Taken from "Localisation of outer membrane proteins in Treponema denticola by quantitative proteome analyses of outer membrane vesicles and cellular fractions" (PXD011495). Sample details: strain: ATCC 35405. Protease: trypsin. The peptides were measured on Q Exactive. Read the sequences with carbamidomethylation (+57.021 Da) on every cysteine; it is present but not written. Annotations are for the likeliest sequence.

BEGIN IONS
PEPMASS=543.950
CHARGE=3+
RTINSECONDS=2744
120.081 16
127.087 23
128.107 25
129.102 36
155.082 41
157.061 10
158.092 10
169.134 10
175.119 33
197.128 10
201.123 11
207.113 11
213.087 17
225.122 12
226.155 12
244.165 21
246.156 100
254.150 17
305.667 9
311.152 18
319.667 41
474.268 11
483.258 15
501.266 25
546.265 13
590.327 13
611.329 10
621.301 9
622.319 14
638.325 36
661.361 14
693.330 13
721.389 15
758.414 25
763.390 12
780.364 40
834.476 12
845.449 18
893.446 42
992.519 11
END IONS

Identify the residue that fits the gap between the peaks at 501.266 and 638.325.
Between the peaks lies a gap of 137.059, matching histidine (H), for which the residue mass is 137.059.

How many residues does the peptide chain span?
It contains 15 residues.

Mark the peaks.
175.119 -> y1 +R, 246.156 -> y2 +A, 546.265 -> y5 +NAD, 693.330 -> y6 +F, 780.364 -> y7 +S, 893.446 -> y8 +L, 992.519 -> y9 +V, 501.266 -> b5, 638.325 -> b6 +H, 319.667 -> b6^2+, 158.092 -> y1-NH3, 483.258 -> b5-H2O, 621.301 -> b6-NH3, 311.152 -> b6-NH3^2+, 201.123 -> int TV, 120.081 -> imm(F)

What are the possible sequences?
KGDTVHVLSFNADAR 99%

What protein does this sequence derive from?
VWFA domain-containing protein (TDE_2694, Q73J82), residues 62 to 76.

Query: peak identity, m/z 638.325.
m/z 638.325: b6, the first 6 residues (KGDTVH), charge 1+.

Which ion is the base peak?
The ion observed at m/z 246.156 is y2. It represents the last 2 residues (AR), charge 1+.